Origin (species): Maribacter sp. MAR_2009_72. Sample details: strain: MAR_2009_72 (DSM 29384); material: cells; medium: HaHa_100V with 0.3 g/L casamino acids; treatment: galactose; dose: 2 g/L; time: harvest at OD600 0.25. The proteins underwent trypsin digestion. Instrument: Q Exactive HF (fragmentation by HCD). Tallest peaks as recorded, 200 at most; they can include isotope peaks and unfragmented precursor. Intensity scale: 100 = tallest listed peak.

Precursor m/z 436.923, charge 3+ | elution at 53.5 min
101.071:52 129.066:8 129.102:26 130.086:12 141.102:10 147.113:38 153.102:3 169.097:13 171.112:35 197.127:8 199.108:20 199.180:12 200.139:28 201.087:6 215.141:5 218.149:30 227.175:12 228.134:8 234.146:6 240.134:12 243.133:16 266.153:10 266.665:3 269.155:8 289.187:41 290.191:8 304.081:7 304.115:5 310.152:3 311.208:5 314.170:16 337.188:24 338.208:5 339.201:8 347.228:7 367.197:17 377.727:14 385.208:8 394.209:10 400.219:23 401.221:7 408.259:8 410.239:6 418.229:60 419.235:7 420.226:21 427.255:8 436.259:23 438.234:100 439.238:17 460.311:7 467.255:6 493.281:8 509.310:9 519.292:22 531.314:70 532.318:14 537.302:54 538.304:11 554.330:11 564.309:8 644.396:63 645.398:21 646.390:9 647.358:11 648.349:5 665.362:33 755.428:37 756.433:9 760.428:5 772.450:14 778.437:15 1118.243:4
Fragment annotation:
101.071  imm Q
129.102  y1-18
130.086  y1-17
141.102  internal PA-28
147.113  y1
169.097  internal PA
171.112  a2
199.108  b2
199.180  internal LL-28
200.139  y2-18
201.087  internal EA
215.141  internal LE-28
218.149  y2
227.175  internal LL
228.134  internal VQ
240.134  internal PAA
243.133  internal LE
289.187  y3
290.191  y3 M+1
314.170  internal LEA
337.188  internal PPAA
339.201  a4
367.197  b4
377.727  y7-18^2
385.208  internal LEAA
400.219  y4-18
401.221  y4-18 M+1
418.229  y4
419.235  y4 M+1
420.226  b5-18
427.255  internal LLEA
509.310  a6
519.292  b6-18
531.314  y5
532.318  y5 M+1
537.302  b6
538.304  b6 M+1
644.396  y6
645.398  y6 M+1
665.362  b7
755.428  y7-17
756.433  y7-17 M+1
760.428  b8-18
772.450  y7
Plausible peptides:
  TPPAAVQLLEAAK [0.99]
Modified residues: none
Calculated monoisotopic mass: 1307.7449 Da
Bonds covered: 9 of 12
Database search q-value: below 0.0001
Protein: Large ribosomal subunit protein uL11 (rplK, A0A223V7C8)
Residues whose order the peaks leave open: T1-P2, P3-A4, A5-V6